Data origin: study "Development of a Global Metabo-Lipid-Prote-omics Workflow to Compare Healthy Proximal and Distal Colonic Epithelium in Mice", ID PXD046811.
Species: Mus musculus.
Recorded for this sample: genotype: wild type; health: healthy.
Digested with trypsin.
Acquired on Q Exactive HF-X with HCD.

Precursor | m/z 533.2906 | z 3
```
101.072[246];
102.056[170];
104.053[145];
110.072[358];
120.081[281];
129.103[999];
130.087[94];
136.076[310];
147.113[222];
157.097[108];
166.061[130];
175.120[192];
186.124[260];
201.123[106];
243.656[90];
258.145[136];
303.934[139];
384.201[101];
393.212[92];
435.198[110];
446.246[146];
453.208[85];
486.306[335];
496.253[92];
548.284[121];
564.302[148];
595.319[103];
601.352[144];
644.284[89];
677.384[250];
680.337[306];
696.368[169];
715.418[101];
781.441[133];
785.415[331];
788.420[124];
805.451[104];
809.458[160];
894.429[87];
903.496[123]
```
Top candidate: (fo)-HVSTLNIQLSDSKK (90%)
PTMs: formylation on the N-terminus
Molecular formula: C68H116N20O24
Precursor mass error: +1.8 ppm
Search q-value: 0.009
Protein: Myosin-11 (Myh11, O08638)
Position in protein: 1365-1378
Matched peaks: {"Q immonium": 101.072, "H immonium": 110.072, "y1-H2O+": 129.103, "y1-NH3+": 130.087, "y1+": 147.113, "b1+": 166.061, "b4-H2O+": 435.198, "b4+": 453.208, "b5-H2O+": 548.284, "y5+": 564.302, "y6+": 677.384, "b6+": 680.337, "y7-NH3+": 788.420, "y7+": 805.451}